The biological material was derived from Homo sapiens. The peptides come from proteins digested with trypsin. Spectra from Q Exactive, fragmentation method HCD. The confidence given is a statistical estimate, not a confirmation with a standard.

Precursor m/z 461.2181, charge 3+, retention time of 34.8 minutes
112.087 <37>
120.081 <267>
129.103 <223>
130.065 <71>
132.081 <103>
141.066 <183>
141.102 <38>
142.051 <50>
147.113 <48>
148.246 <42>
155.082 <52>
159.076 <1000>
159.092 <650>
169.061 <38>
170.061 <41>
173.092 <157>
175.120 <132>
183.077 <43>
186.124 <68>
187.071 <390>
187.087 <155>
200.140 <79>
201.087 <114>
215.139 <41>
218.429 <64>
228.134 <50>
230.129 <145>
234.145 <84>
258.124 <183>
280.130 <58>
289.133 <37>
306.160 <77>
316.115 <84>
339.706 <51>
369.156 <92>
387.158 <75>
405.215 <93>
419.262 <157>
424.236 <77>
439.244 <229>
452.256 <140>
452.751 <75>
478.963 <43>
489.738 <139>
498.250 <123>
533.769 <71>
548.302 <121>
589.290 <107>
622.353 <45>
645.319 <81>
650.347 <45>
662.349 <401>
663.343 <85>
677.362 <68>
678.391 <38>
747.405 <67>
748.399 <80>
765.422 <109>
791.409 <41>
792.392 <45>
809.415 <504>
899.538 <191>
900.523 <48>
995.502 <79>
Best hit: DAEAWFNEK(+57.02)SK (90%)
PTMs: carbamidomethylation on K9
Calculated monoisotopic mass: 1380.6310 Da
From protein: Keratin, type I cytoskeletal 10 (KRT10, P13645)
Residues: 335-345
Labelled peaks: 120.08 is immonium F, 129.10 is y1-18, 147.11 is y1, 159.08 is a2, 159.09 is immonium W, 169.06 is b2-18, 173.09 is int AE-28, 183.08 is int AE-18, 187.07 is b2, 201.09 is int AE, 230.13 is int AW-28, 234.15 is y2, 258.12 is int AW, 316.12 is b3, 405.22 is y6^2, 419.26 is y3, 489.74 is y7-17^2, 498.25 is y7^2, 533.77 is y8^2, 548.30 is y4, 589.29 is y9-18^2, 645.32 is y5-17, 662.35 is y5, 791.41 is y6-18, 792.39 is y6-17, 809.42 is y6, 995.50 is y7